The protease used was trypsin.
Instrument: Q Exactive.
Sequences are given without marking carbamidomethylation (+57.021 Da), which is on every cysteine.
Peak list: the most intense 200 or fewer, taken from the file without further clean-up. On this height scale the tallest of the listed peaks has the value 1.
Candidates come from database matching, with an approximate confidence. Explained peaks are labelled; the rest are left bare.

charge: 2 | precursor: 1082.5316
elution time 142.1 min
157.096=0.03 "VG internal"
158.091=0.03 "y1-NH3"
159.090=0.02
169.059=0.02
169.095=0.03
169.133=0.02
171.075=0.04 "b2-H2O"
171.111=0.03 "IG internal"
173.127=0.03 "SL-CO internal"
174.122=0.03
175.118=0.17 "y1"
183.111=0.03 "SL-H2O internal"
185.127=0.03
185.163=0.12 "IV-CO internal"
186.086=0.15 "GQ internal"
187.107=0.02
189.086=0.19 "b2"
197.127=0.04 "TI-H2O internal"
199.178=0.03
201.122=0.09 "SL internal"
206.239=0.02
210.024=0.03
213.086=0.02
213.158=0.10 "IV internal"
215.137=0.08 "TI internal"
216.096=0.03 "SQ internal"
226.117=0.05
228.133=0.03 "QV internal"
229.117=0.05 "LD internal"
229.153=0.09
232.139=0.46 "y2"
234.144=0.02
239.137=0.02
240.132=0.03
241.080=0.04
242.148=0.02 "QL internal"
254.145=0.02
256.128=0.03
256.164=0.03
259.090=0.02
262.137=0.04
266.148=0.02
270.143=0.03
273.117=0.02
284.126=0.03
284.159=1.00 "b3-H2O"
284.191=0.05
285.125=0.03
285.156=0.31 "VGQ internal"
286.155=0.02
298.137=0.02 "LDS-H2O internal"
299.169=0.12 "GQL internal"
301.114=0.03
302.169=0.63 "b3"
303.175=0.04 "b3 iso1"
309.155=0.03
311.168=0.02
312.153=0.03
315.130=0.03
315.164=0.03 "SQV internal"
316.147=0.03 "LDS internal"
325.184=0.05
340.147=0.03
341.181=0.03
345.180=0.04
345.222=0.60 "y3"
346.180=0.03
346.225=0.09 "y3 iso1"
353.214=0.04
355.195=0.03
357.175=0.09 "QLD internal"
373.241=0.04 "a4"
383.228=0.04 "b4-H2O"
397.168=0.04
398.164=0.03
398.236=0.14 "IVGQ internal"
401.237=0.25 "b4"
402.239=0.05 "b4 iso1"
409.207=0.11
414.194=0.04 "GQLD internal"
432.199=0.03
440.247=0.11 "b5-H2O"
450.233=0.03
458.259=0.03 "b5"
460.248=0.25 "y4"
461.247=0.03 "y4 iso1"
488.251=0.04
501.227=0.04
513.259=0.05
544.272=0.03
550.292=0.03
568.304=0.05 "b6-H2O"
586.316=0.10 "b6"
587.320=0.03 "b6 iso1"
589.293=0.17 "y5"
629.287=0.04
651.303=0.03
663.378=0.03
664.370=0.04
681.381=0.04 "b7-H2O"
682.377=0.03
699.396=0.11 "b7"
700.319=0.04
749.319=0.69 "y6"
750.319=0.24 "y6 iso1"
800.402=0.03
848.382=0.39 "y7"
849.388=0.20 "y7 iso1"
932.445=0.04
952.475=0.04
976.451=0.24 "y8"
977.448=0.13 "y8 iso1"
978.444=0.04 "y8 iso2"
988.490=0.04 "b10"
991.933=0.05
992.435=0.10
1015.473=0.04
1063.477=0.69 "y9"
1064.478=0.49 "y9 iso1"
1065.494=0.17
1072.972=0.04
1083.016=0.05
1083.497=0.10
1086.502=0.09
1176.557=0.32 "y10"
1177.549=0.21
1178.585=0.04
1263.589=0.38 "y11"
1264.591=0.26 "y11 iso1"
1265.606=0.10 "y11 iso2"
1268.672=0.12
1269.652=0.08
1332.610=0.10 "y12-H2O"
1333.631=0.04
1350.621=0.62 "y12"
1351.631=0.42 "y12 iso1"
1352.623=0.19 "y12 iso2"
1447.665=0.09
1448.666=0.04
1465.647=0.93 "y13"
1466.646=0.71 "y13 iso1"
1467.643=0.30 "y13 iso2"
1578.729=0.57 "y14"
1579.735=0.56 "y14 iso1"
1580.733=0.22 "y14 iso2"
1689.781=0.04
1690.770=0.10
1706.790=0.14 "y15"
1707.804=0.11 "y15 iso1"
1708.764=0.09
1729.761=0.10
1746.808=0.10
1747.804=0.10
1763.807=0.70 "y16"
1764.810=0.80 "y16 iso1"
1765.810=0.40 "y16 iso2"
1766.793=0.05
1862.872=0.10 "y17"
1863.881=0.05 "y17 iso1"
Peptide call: STIVGQLDSSLSQVCEDIGR
Confidence: 99%
Alternative assignments: none close
PTMs: only the fixed ones
Precursor mass error: +0.4 ppm
Cleavages seen: 18 of 19
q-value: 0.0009
Measured neutral mass: 2163.049 Da